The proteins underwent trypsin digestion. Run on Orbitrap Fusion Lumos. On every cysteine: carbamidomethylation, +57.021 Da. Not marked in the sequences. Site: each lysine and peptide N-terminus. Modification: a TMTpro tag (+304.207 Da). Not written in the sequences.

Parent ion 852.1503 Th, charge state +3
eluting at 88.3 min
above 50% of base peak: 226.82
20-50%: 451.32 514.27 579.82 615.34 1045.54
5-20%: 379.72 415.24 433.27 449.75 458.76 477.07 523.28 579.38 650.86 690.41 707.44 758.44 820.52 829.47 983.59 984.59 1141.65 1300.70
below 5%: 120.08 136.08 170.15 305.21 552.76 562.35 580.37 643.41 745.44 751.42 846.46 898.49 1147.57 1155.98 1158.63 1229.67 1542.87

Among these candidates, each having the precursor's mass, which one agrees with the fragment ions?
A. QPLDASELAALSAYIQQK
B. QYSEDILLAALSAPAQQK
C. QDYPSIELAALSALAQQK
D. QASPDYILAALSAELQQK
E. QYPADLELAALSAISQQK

QPLDASELAALSAYIQQK (A). Match counts for b and y ions: 14 for A, 4 for B, 4 for C, 5 for D and 4 for E.

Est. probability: 99%
Fragment assignments: y1 = 451.32 | b7 = 1045.54 | b1 = 433.27 | y2 = 579.38 | y4 = 820.52 | y3 = 707.44 | b5 = 829.47 | b4 = 758.44 | y3-NH3 = 690.41 | y5 isotope = 984.59 | y5 = 983.59 | b10 = 1300.70 | y7 = 1141.65 | tag ion = 305.21 | b8 = 1158.63 | imm. Y = 136.08 | b6-H2O = 898.49 | b3 = 643.41 | b9 = 1229.67 | y2-NH3 = 562.35